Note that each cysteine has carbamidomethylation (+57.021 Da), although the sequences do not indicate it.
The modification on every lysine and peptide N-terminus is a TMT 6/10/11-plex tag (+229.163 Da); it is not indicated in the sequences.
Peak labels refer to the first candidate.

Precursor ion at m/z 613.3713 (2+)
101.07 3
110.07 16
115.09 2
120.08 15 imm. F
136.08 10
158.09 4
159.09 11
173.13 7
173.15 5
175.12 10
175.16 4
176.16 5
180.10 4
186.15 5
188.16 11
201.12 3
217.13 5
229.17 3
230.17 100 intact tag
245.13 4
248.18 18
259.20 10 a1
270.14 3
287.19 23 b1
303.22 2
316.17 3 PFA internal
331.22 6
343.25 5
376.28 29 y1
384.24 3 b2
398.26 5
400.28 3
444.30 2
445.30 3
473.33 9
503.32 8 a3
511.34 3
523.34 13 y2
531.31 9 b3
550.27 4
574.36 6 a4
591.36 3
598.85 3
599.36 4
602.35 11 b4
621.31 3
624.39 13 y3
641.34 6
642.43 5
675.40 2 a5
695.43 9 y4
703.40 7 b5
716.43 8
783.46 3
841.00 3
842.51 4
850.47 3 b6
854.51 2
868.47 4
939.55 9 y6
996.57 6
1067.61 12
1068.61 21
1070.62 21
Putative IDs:
1. GPFATFK [99%]
Formula: C54[13C]8H94N10[15N]2O13
Calculated monoisotopic mass: 1224.7272 Da
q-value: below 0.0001
Taxon: Mus musculus
Residues whose order the peaks leave open: none

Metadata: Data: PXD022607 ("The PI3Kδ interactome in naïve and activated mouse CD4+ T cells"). Material from Mus musculus was analysed. Sample details: material: CD4+ T cell blasts; extract: streptavidin affinity purification; mixed: p110δ-AviTag vs control pull-down, unstimulated vs TCR-stimulated. The digesting enzyme was trypsin. Fragmentation was carried out by HCD, with Q Exactive Plus as the instrument.